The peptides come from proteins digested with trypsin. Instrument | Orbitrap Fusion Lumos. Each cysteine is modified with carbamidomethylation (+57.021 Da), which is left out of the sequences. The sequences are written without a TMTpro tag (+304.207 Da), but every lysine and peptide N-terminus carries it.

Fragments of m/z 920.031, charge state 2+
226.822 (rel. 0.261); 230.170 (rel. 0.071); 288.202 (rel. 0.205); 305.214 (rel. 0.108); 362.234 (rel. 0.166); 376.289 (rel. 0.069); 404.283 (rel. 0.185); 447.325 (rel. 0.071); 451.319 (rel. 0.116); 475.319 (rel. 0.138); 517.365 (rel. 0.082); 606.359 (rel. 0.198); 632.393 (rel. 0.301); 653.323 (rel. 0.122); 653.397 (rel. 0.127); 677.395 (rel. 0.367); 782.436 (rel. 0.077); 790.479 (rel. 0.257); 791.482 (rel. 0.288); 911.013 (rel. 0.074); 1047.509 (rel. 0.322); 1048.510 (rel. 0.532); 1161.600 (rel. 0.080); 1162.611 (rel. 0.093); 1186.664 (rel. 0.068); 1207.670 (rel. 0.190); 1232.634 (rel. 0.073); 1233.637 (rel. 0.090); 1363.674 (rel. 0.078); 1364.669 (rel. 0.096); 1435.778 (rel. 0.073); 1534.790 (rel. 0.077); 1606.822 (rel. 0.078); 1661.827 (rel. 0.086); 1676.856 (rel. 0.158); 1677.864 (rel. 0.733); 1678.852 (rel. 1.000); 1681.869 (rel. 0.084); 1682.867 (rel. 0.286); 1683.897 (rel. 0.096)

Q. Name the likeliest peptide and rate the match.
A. VLDGPTGLEAMK - confident

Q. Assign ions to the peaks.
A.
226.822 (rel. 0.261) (unassigned); 230.170 (rel. 0.071) (unassigned); 288.202 (rel. 0.205) (unassigned); 305.214 (rel. 0.108) (cleaved tag); 362.234 (rel. 0.166) (unassigned); 376.289 (rel. 0.069) (a1); 404.283 (rel. 0.185) (b1); 447.325 (rel. 0.071) (unassigned); 451.319 (rel. 0.116) (y1); 475.319 (rel. 0.138) (unassigned); 517.365 (rel. 0.082) (b2); 606.359 (rel. 0.198) (unassigned); 632.393 (rel. 0.301) (b3); 653.323 (rel. 0.122) (unassigned); 653.397 (rel. 0.127) (y3); 677.395 (rel. 0.367) (unassigned); 782.436 (rel. 0.077) (y4); 790.479 (rel. 0.257) (unassigned); 791.482 (rel. 0.288) (unassigned); 911.013 (rel. 0.074) (unassigned); 1047.509 (rel. 0.322) (unassigned); 1048.510 (rel. 0.532) (unassigned); 1161.600 (rel. 0.080) (unassigned); 1162.611 (rel. 0.093) (unassigned); 1186.664 (rel. 0.068) (b9); 1207.670 (rel. 0.190) (y9); 1232.634 (rel. 0.073) (unassigned); 1233.637 (rel. 0.090) (unassigned); 1363.674 (rel. 0.078) (unassigned); 1364.669 (rel. 0.096) (unassigned); 1435.778 (rel. 0.073) (y11); 1534.790 (rel. 0.077) (unassigned); 1606.822 (rel. 0.078) (unassigned); 1661.827 (rel. 0.086) (unassigned); 1676.856 (rel. 0.158) (unassigned); 1677.864 (rel. 0.733) (unassigned); 1678.852 (rel. 1.000) (unassigned); 1681.869 (rel. 0.084) (unassigned); 1682.867 (rel. 0.286) (unassigned); 1683.897 (rel. 0.096) (unassigned)
Likely interfering peptide: GLMAIPAPESEYVR, charge 2, m/z 919.00; its peaks: b2 475.319, b3 606.359, y5 653.323, b4 677.395, b5 790.479, y9 1047.509